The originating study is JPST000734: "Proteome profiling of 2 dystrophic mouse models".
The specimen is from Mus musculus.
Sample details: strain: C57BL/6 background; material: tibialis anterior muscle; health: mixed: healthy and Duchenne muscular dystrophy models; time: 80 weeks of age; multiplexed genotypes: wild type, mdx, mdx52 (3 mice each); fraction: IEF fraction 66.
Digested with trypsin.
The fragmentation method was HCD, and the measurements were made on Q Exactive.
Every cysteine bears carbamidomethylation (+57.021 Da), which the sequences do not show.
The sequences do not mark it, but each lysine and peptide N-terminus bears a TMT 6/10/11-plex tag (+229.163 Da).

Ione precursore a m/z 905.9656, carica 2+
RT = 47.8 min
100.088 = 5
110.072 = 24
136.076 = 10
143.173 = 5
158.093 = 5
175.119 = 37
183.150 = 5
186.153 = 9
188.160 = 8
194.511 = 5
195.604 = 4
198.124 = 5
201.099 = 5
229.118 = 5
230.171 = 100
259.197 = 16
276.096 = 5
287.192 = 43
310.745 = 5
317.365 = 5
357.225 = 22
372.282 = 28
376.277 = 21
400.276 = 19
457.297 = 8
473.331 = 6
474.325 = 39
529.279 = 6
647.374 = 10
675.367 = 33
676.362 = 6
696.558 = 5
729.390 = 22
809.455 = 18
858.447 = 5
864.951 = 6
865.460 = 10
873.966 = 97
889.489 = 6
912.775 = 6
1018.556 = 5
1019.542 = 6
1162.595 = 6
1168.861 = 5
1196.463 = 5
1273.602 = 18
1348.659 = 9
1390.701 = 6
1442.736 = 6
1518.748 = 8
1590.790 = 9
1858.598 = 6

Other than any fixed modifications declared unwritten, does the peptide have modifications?
Yes, it is modified: dioxidation on W4 and oxidation on M13.

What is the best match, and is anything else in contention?
GIGW[Dioxidation]LTEGSVEVM[Oxidation]R (0.90)

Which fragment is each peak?
175.119 [y1 +R], 287.192 [b1 +G], 400.276 [b2 +I], 457.297 [b3 +G], 675.367 [b4 +W[Dioxidation]], 1162.595 [b9], 1390.701 [b11 +VE], 158.093 [y1-NH3], 357.225 [y3-CH4SO], 729.390 [y7-CH4SO], 259.197 [a1], 372.282 [a2], 647.374 [a4], 873.966 [p-CH4SO++], 230.171 [intact tag]

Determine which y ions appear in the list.
y1.